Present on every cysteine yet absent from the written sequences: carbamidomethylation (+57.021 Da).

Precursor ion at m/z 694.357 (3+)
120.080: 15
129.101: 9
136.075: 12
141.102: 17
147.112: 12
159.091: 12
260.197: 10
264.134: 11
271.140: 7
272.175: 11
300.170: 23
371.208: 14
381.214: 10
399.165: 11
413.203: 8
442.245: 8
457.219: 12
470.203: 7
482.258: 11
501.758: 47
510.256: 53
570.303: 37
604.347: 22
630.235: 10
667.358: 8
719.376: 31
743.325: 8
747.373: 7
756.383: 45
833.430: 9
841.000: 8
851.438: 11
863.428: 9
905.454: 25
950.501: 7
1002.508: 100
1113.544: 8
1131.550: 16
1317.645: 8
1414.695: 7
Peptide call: IWAAQPPSVEPWDACILK (firm)
Elemental formula: C97H145N23O26S | Matched intensity: 86% | Bond coverage: 14 of 17 | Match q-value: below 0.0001 | Protein's organism: Toxoplasma gondii | Neutral mass: 2080.049 Da
Annotated peaks: y1 (147.11), y2 (260.20), y5 (604.35), y6 (719.38), y7 (905.45), y8 (1002.51), y8^2 (501.76), y9 (1131.55), y11 (1317.65), y12 (1414.70), y13^2 (756.38), b2 (300.17), b3 (371.21), b4 (442.25), b5 (570.30), b6 (667.36), b8 (851.44), b9 (950.50), y1-H2O (129.10), y9-H2O (1113.54), b8-H2O (833.43), a2 (272.18), internal AAQ (271.14), internal PPSV (381.21), internal PWD (399.17), internal PSVE (413.20), internal WAAQ (457.22), internal PWDA (470.20), internal PPSVE (510.26), internal PWDAC (630.24), imm W (159.09)

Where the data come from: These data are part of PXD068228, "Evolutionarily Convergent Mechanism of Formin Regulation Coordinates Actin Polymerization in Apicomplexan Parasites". Organism: Toxoplasma gondii ME49. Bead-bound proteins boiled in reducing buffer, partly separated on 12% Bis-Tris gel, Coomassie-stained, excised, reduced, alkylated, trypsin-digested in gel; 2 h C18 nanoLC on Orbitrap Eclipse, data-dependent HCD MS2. Peptides were generated by digestion with trypsin. The spectra were recorded on Orbitrap Eclipse.